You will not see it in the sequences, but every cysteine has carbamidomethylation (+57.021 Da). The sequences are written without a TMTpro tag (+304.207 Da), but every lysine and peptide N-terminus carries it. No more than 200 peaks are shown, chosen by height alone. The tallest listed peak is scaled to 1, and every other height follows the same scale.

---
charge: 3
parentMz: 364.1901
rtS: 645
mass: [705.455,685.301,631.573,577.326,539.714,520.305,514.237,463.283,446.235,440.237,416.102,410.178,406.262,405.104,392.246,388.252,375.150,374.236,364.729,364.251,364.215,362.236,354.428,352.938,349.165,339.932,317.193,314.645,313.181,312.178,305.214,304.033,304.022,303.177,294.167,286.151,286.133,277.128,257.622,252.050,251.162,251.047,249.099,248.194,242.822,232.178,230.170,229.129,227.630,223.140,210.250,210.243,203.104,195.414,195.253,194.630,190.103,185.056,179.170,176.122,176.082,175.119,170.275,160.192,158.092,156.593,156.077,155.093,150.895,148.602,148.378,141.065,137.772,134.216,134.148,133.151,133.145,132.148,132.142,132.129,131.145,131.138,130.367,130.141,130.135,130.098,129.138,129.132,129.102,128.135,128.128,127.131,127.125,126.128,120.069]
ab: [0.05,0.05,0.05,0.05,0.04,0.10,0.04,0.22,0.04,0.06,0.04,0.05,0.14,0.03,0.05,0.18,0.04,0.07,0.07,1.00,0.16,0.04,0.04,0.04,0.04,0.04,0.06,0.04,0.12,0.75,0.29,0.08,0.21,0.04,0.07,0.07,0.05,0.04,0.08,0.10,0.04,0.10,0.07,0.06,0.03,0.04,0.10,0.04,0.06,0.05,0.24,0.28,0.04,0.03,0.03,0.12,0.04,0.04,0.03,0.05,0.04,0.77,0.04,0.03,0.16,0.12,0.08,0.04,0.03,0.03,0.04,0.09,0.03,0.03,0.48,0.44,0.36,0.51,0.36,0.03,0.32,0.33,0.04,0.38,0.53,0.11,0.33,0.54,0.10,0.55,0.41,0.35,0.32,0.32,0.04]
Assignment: TGGGSDHR (99%)
Mods: only the fixed ones; Elemental formula: C37[13C]7H72N14[15N]2O16; Precursor error: -0.3 ppm; Bond coverage: 6 of 7; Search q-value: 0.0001; Measured neutral mass: 1089.548 Da; Residues the ladder does not order: S5-D6
Annotated peaks:
126.128	reporter ion
127.125	reporter ion
127.131	reporter ion
128.128	reporter ion
128.135	reporter ion
129.132	reporter ion
129.138	reporter ion
130.135	reporter ion
130.141	reporter ion
131.138	reporter ion
131.145	reporter ion
132.142	reporter ion
132.148	reporter ion
133.145	reporter ion
133.151	reporter ion
134.148	reporter ion
156.593	y2^2+
158.092	y1-NH3
175.119	y1
176.122	y1 iso1
257.622	y4^2+
277.128	y5-H2O^2+
286.133	y5^2+
294.167	y2-H2O
305.214	intact tag
312.178	y2
313.181	y2 iso1
314.645	y6^2+
406.262	b1
410.178	y3-NH3
463.283	b2
514.237	y4
520.305	b3
577.326	b4
685.301	y7

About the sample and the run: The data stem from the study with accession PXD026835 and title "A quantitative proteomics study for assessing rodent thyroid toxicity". This one is from Rattus norvegicus. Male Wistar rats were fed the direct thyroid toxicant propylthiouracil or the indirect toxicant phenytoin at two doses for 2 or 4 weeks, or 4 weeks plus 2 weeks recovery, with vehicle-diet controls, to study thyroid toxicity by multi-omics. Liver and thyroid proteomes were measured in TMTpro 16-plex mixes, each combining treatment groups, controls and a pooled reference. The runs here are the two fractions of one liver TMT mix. The sample: strain: Wistar (RjHan:WI), male; material: liver; fraction: 2. Proteins were digested with trypsin. The instrument in this experiment was Q Exactive HF; ions were fragmented by HCD.